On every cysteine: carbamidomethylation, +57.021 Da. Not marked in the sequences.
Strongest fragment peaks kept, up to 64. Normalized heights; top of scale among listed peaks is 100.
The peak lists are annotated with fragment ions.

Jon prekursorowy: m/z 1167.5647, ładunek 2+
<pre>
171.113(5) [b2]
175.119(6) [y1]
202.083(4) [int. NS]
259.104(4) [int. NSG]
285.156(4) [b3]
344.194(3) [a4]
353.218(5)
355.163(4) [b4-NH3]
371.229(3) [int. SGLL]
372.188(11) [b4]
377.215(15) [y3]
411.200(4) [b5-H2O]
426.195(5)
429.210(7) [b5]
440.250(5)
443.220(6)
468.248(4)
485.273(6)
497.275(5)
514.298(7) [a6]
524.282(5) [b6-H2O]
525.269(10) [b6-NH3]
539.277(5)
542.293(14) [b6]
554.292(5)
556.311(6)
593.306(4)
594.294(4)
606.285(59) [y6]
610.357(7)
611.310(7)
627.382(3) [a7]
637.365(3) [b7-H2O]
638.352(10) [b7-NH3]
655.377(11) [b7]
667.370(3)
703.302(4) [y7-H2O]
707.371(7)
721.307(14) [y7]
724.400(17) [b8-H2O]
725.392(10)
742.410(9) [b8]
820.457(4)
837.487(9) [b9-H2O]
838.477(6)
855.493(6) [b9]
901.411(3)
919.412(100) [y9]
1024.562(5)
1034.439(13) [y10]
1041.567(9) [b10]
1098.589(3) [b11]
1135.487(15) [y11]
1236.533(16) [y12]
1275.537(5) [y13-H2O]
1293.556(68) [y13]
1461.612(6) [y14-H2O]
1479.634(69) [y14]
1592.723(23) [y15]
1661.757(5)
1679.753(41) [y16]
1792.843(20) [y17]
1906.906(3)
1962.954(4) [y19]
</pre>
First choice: AVNSGLLSLWGTTDPTDGGDTTR
Assignment confidence: almost certain
Modifications: none
Formula: C98H156N28O38
Monoisotopic mass: 2333.1135 Da
Mass error: +0.6 ppm
Cleavages seen: 17 of 22
Residues whose order the peaks leave open: A1-V2, P15-T16, G18-D20

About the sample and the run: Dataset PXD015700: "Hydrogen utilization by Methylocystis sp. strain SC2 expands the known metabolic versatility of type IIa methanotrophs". Sampled organism(s): Methylocystis hydrogenophila. Experimental condition: strain: SC2; material: cells. Peptides were produced with trypsin as the protease. What were the spectra measured on? Q Exactive.